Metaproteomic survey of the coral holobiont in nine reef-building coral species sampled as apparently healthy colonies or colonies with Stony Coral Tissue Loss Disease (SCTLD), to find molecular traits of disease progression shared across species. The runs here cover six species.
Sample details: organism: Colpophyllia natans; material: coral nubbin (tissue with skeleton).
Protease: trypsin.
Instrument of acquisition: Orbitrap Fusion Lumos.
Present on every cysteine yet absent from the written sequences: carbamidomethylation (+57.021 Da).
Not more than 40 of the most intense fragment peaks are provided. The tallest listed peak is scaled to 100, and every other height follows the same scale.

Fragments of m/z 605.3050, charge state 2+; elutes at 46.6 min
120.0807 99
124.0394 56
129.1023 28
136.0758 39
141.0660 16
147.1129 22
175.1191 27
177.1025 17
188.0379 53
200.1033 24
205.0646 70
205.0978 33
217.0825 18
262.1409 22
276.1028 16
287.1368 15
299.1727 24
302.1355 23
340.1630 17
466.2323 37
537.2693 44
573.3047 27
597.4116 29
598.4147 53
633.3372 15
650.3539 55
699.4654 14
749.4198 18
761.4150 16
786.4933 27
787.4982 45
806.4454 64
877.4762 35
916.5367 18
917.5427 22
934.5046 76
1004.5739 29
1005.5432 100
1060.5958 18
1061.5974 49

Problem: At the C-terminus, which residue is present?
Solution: Lysine, i.e. K.

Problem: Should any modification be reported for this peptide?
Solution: Yes, oxidation on M2.

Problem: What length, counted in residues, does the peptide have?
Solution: Peptide length = 13 residues.

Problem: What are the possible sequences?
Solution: GM[Oxidation]AGAGVLAGFDK
Est. probability: 99%

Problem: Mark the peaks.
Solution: y1+ at 147.1129; y2+ at 262.1409; y4+ at 466.2323; y5+ at 537.2693; y6+ at 650.3539; y7+ at 749.4198; y8+ at 806.4454; y9+ at 877.4762; y10+ at 934.5046; y11+ at 1005.5432; b2+ at 205.0646; b3+ at 276.1028; y1-H2O+ at 129.1023; b2-CH4SO+ at 141.0660; b5-CH4SO+ at 340.1630; precursor-CH4SO++ at 573.3047; internal-GF-CO at 177.1025; internal-AGA at 200.1033; internal-GF at 205.0978; F immonium at 120.0807

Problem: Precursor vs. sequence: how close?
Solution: A theoretical m/z of 605.3003 puts the error at +7.8 ppm.

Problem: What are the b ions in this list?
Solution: b2 and b3.

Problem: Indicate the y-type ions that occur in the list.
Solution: y1, y2, y4, y5, y6, y7, y8, y9, y10 and y11.

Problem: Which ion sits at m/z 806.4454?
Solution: That peak, m/z 806.4454, is y8+: the last 8 residues (GVLAGFDK), charge 1+.